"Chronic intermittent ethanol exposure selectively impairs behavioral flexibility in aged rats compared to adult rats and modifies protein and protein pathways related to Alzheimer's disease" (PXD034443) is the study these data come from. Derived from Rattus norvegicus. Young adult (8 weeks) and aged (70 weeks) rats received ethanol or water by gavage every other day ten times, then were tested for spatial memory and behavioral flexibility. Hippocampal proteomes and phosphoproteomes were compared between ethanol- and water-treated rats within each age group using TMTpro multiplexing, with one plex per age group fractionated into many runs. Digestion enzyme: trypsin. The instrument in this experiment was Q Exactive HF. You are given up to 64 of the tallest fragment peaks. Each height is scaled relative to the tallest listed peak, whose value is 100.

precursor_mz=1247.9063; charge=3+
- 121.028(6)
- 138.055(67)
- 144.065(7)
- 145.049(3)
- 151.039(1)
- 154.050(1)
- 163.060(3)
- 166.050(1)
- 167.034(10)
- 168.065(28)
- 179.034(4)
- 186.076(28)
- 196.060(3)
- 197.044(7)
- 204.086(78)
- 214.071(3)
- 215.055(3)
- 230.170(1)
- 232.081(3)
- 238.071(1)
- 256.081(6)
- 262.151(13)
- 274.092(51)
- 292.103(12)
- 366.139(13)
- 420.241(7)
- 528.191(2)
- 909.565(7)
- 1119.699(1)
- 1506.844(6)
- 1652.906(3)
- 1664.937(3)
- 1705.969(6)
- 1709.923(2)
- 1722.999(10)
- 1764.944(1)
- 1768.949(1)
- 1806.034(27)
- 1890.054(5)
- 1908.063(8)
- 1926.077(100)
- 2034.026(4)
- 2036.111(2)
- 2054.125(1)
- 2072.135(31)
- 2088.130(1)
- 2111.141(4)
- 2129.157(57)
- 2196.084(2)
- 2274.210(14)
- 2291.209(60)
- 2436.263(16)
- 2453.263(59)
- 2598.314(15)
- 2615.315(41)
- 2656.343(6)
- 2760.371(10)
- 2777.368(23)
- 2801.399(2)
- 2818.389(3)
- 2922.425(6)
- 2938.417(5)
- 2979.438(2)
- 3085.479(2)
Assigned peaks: 262.15 y2+, 420.24 b1+, 909.57 b3+, 1119.70 b5+, 138.06 HexNAc fragment oxonium, 144.07 HexNAc fragment oxonium, 168.07 HexNAc-2H2O oxonium, 186.08 HexNAc-H2O oxonium, 204.09 HexNAc oxonium, 274.09 NeuAc-H2O oxonium, 292.10 NeuAc oxonium, 366.14 HexHexNAc oxonium, 528.19 Hex2HexNAc oxonium, 1723.00 Y0+, 1926.08 Y1+, 2072.14 Y1+Fuc+, 2129.16 Y2+, 2291.21 Y3+, 2453.26 Y4+, 2615.32 Y5+
Suggested sequence: (tmtpro)-DGK(tmtpro)PLLN(HexNAc3Hex6Fuc1NeuAc1)DSR
Reliability: fairly high, 90%
Modifications: a TMTpro tag on the N-terminus, a TMTpro tag on K3 and an N-glycan of composition HexNAc3Hex6Fuc1NeuAc1 on N7
Chemical formula: C139[13C]14H255N21[15N]4O80
Share of listed intensity explained: 74%
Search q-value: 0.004
Protein's organism: Rattus norvegicus
Precursor neutral mass: 3740.697 Da
Residues the ladder does not order: G2-K3, P4-L5, L6-D8, S9-R10